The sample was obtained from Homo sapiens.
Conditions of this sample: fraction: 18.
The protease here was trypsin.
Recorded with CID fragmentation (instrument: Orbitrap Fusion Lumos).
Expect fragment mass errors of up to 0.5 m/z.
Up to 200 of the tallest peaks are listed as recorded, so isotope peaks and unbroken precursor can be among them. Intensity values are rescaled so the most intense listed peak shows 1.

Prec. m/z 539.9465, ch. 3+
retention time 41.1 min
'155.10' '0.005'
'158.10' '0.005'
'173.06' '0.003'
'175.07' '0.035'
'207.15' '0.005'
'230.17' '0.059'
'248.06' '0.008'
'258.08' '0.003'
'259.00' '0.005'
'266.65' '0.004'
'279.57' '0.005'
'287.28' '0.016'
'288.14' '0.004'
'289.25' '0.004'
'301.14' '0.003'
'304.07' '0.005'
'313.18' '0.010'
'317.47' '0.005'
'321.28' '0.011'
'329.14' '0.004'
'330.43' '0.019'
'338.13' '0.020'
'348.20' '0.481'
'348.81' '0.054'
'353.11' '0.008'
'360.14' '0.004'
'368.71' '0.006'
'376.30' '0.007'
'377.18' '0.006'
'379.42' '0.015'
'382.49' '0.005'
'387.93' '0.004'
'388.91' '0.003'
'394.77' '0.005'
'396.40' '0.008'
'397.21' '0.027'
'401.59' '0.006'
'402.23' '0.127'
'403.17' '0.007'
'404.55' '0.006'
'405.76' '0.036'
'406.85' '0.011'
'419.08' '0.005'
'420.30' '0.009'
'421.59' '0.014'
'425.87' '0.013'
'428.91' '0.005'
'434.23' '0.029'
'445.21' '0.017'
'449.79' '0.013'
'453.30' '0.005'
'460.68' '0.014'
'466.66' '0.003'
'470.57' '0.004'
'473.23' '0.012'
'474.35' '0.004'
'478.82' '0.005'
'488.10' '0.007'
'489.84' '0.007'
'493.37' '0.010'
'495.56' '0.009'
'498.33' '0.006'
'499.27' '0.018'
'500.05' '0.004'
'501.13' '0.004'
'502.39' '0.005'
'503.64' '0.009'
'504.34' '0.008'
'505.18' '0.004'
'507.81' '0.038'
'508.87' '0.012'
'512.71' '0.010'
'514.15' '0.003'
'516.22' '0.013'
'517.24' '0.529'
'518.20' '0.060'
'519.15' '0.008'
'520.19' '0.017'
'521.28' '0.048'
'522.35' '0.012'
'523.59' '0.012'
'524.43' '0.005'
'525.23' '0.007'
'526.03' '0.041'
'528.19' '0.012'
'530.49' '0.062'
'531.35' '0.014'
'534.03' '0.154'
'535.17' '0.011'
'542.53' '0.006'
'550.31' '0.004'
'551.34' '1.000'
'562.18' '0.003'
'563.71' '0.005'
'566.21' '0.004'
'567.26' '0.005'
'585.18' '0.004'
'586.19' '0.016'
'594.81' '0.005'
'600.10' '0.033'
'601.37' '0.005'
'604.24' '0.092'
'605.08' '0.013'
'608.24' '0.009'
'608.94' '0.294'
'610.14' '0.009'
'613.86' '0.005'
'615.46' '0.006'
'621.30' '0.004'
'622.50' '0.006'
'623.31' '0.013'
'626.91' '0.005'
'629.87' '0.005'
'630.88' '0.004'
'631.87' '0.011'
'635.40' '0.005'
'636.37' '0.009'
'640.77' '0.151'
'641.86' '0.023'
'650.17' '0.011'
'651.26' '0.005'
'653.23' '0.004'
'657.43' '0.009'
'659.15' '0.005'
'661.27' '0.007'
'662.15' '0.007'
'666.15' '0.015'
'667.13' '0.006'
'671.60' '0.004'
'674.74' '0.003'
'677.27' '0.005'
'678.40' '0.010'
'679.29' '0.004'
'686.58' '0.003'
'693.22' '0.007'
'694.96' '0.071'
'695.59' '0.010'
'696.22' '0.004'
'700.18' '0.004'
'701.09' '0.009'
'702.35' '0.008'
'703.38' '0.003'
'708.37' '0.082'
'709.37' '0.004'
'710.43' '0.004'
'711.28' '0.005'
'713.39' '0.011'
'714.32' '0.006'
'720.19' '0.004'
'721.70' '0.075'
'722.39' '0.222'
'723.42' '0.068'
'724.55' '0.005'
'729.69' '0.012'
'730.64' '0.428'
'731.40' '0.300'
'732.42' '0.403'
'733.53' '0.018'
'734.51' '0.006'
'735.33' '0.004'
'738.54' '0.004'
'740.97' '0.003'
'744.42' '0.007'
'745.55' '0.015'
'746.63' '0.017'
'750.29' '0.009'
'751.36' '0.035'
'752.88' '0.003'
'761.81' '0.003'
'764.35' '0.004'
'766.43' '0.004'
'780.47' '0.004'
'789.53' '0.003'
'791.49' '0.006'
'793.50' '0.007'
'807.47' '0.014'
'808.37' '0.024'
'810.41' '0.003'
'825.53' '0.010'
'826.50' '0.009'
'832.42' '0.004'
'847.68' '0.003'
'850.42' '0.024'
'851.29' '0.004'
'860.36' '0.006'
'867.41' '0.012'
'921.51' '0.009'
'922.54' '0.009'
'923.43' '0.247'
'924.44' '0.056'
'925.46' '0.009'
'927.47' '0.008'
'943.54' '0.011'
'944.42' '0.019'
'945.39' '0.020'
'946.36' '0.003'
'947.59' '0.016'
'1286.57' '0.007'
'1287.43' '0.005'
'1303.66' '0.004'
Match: [+229.1629]-GDDSFGDK[+229.1629]YR
Assignment confidence: confident, 99%
Close rivals: none found
Mods: a TMT 6/10/11-plex tag on the N-terminus and a TMT 6/10/11-plex tag on K8
Calculated mass: 1616.8200 Da
Precursor error: -1.5 ppm
Explained intensity: 55%
Bond coverage: 8 of 9
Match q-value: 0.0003
Source protein: Eukaryotic translation initiation factor 4B (EIF4B, P23588)
Protein positions: 216-225
Order not shown by the fragments: G1-D2
Fragment ions:
  175.07 y1
  348.20 y3^2
  402.23 b2
  403.17 b2 iso1
  405.76 y4^2
  434.23 y5^2
  507.81 y6^2
  517.24 b3
  518.20 b3 iso1
  534.03 parent-H2O^3
  551.34 y7^2
  604.24 b4
  605.08 b4 iso1
  608.94 y8^2
  640.77 b8^2
  722.39 b9^2
  751.36 b5
  808.37 b6
  850.42 y5-NH3
  851.29 y5-NH3 iso1
  923.43 b7
  924.44 b7 iso1